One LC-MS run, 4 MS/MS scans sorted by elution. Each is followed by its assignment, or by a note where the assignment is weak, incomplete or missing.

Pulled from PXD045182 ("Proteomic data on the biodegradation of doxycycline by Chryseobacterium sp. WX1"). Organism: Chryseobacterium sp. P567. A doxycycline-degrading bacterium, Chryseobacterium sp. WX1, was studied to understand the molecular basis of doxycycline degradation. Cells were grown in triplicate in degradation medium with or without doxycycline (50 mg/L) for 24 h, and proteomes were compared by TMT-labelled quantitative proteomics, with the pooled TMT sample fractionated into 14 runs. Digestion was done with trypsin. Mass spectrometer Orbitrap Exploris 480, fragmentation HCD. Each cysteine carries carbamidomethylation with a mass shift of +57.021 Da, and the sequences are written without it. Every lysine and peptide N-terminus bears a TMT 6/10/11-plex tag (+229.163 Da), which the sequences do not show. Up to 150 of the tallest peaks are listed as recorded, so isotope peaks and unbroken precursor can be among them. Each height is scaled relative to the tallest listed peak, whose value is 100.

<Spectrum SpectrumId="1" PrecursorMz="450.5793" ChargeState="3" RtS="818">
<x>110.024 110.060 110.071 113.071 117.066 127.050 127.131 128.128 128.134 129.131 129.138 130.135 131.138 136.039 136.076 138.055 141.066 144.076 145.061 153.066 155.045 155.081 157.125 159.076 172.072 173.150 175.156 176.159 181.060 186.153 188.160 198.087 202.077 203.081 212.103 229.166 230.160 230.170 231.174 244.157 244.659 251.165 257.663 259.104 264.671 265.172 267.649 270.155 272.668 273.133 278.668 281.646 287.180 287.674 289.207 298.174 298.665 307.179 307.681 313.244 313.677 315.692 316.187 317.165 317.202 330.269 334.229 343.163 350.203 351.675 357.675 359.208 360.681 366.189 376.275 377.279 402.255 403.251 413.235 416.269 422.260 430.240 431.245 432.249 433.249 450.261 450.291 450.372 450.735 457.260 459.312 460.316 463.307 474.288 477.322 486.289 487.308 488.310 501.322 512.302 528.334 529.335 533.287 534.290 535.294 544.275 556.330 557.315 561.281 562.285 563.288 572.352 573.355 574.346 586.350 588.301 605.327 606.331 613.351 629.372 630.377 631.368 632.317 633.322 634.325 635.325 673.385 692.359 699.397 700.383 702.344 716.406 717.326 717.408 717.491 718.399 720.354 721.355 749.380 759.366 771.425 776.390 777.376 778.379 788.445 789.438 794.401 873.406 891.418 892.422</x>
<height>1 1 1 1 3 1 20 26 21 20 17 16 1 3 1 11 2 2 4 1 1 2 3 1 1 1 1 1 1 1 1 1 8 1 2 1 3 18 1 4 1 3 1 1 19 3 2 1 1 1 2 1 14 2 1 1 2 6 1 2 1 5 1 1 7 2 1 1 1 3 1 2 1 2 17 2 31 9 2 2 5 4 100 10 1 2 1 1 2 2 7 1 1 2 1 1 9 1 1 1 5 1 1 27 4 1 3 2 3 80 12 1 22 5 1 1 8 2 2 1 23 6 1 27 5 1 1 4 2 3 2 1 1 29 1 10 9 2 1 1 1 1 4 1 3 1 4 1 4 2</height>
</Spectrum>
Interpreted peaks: 117.066: int SG-CO, 127.050: int SG-H2O, 127.131: tag reporter, 128.128: tag reporter, 128.134: tag reporter, 129.131: tag reporter, 129.138: tag reporter, 130.135: tag reporter, 131.138: tag reporter, 141.066: int AS-H2O, 144.076: int GN-CO, 145.061: int SG, 159.076: int AS, 172.072: int GN, 198.087: int NT[-18.0106], 230.160: y2^2, 230.170: cleaved tag, 231.174: cleaved tag M+1, 259.104: int SGN, 278.668: y3-NH3^2, 287.180: y3^2, 289.207: a1, 307.179: y4-NH3^2, 307.681: y4-NH3^2 M+1, 315.692: y4^2, 317.202: b1, 350.203: y5-H2O^2, 359.208: y5^2, 376.275: y1, 377.279: y1 M+1, 403.251: a2, 413.235: b2-H2O, 431.245: b2, 432.249: b2 M+1, 433.249: b2 M+2, 459.312: y2, 460.316: y2 M+1, 534.290: a3, 535.294: a3 M+1, 544.275: b3-H2O, 556.330: y3-NH3, 562.285: b3, 563.288: b3 M+1, 573.355: y3, 605.327: a4, 606.331: a4 M+1, 613.351: y4-NH3, 630.377: y4, 633.322: b4, 634.325: b4 M+1, 635.325: b4 M+2, 692.359: a5, 699.397: y5-H2O, 700.383: y5-NH3, 702.344: b5-H2O, 717.408: y5, 720.354: b5, 721.355: b5 M+1, 749.380: a6, 759.366: b6-H2O, 771.425: y6-NH3, 777.376: b6, 778.379: b6 M+1, 788.445: y6, 873.406: b7-H2O, 891.418: b7, 892.422: b7 M+1
Proposed peptide: SNMASGNT[-18.0106]K (90%)
Explained intensity: 75%; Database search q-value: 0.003; Stretches of unproven order: none

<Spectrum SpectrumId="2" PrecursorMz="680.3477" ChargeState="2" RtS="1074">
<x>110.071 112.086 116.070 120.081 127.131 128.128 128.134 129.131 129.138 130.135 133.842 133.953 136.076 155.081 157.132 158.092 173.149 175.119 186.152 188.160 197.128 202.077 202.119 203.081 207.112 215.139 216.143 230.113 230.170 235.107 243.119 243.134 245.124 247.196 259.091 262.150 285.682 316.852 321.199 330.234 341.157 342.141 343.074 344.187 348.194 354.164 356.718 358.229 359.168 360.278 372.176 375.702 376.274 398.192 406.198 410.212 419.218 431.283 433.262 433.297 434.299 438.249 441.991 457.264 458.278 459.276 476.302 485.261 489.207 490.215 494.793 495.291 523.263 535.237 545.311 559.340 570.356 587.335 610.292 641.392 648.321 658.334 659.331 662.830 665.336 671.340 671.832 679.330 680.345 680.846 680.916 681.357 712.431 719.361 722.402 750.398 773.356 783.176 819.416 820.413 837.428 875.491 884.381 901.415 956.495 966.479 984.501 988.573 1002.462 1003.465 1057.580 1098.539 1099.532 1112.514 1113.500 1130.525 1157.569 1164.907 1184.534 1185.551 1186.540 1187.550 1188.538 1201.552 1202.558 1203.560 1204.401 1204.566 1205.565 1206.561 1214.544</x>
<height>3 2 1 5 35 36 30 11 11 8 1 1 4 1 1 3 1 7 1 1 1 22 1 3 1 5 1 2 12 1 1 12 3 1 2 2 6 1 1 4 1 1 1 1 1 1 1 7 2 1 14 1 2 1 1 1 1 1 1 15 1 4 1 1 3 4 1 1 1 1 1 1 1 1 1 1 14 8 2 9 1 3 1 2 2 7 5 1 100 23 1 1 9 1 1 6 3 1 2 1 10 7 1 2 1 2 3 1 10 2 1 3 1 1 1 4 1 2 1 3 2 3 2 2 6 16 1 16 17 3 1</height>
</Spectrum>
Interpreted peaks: 112.086: Imm-R-NH3, 120.081: Imm-F, 127.131: tag reporter, 128.128: tag reporter, 128.134: tag reporter, 129.131: tag reporter, 129.138: tag reporter, 130.135: tag reporter, 136.076: Imm-Y, 158.092: y1-NH3, 175.119: y1, 230.170: cleaved tag, 245.124: y2-NH3, 262.150: y2, 330.234: a1, 358.229: b1, 359.168: y3-NH3, 431.283: a2, 459.276: b2, 523.263: y4, 559.340: a3, 587.335: b3, 610.292: y5, 671.340: precursor-H2O^2, 671.832: precursor-NH3^2, 680.345: precursor^2, 680.846: precursor^2 M+1, 722.402: a4, 750.398: b4, 773.356: y6, 819.416: b5-H2O, 820.413: b5-H2O M+1, 837.428: b5, 884.381: y7-NH3, 901.415: y7, 966.479: b6-H2O, 984.501: b6, 1002.462: y8, 1003.465: y8 M+1, 1098.539: b7
Proposed peptide: QTQYSFNSR (99%)
Explained intensity: 59%; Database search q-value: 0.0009; Stretches of unproven order: none

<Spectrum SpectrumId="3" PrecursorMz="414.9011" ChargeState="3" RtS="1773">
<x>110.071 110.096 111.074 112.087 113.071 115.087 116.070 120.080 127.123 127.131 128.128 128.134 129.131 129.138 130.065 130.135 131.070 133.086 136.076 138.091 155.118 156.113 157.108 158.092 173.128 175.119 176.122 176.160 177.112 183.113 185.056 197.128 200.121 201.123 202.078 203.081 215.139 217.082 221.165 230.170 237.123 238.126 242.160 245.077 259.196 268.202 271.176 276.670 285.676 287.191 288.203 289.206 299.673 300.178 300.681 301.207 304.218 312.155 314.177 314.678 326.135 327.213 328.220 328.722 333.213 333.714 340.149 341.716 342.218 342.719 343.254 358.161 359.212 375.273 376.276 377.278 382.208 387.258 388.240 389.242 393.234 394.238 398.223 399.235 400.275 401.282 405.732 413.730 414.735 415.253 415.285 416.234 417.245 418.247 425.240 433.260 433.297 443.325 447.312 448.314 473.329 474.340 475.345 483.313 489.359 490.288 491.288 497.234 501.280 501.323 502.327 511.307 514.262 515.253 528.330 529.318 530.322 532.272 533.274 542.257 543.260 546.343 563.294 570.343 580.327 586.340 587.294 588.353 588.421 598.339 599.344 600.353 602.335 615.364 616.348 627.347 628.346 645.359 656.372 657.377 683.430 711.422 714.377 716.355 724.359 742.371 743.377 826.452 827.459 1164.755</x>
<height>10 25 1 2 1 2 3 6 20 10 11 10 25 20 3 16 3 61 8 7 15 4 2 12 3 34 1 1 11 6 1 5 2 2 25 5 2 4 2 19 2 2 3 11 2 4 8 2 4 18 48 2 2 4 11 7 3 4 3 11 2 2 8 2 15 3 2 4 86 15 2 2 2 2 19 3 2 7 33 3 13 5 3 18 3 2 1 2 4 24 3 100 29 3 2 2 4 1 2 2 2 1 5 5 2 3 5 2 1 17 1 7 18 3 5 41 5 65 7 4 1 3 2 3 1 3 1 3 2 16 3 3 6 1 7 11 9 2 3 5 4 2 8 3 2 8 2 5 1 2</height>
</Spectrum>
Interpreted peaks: 112.087: Imm-R-NH3, 127.123: tag reporter, 127.131: tag reporter, 128.128: tag reporter, 128.134: tag reporter, 129.131: tag reporter, 129.138: tag reporter, 130.135: tag reporter, 157.108: y1-H2O, 158.092: y1-NH3, 175.119: y1, 176.122: y1 M+1, 200.121: y3-H2O^2, 230.170: cleaved tag, 259.196: a1, 271.176: y2-NH3, 287.191: b1, 288.203: y2, 289.206: y2 M+1, 314.177: y5^2, 340.149: int LD[-18.0106]E, 388.240: a2, 389.242: a2 M+1, 398.223: b2-H2O, 399.235: y3-H2O, 417.245: y3, 418.247: y3 M+1, 497.234: y4-NH3, 501.323: a3, 502.327: a3 M+1, 511.307: b3-H2O, 514.262: y4, 529.318: b3, 530.322: b3 M+1, 588.353: a4, 598.339: b4-H2O, 599.344: b4-H2O M+1, 616.348: b4, 627.347: y5, 628.346: y5 M+1, 711.422: b5-H2O, 714.377: y6, 826.452: b6, 827.459: b6 M+1
Proposed peptide: GELSLD[-18.0106]EIR (40%); or GELS[-18.0106]LDEIR (30%); or GELSLDE[-18.0106]IR (10%)
Same sequence; the site is what is uncertain.

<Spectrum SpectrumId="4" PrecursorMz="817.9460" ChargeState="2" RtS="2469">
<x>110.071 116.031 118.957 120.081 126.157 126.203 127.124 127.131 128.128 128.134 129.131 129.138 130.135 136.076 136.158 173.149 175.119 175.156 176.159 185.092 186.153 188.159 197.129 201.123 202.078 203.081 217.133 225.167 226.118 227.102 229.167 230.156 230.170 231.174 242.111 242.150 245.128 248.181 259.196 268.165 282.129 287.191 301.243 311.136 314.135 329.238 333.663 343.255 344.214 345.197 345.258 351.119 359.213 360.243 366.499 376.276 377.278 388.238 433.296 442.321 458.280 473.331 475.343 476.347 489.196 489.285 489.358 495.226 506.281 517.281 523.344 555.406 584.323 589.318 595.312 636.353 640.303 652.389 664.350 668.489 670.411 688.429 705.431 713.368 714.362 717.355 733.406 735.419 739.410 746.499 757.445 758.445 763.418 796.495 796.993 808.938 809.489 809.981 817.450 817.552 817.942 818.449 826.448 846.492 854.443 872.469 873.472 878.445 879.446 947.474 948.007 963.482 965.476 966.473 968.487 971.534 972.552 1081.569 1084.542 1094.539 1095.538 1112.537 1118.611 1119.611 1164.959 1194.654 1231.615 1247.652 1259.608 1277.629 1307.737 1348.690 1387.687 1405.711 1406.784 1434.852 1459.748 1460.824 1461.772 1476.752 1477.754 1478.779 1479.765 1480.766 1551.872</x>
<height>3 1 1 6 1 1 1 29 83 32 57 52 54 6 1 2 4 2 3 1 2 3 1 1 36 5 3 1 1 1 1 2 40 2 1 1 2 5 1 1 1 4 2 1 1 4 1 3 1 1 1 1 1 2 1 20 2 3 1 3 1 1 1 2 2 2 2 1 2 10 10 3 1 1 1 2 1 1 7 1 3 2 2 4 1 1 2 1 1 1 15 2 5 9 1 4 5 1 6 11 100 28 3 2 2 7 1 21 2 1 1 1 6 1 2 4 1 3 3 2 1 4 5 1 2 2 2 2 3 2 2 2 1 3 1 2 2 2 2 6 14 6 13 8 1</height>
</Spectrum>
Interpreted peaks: 120.081: Imm-F, 127.124: tag reporter, 127.131: tag reporter, 128.128: tag reporter, 128.134: tag reporter, 129.131: tag reporter, 129.138: tag reporter, 130.135: tag reporter, 230.170: cleaved tag, 231.174: cleaved tag M+1, 259.196: a1, 287.191: b1, 360.243: a2, 376.276: y1, 377.278: y1 M+1, 388.238: b2, 489.285: a3, 517.281: b3, 523.344: y2, 636.353: a4, 664.350: b4, 670.411: y3, 735.419: a5, 757.445: y4, 758.445: y4 M+1, 763.418: b5, 808.938: precursor-H2O^2, 817.942: precursor^2, 818.449: precursor^2 M+1, 872.469: y5, 873.472: y5 M+1, 878.445: b6, 879.446: b6 M+1, 947.474: b7-H2O, 965.476: b7, 966.473: b7 M+1, 971.534: y6, 1084.542: a8, 1094.539: b8-H2O, 1095.538: b8-H2O M+1, 1112.537: b8, 1118.611: y7, 1119.611: y7 M+1, 1231.615: a9, 1247.652: y8, 1259.608: b9, 1348.690: y9
Proposed peptide: GTEFVDSFFK (99%)
Explained intensity: 70%; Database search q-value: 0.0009; Stretches of unproven order: none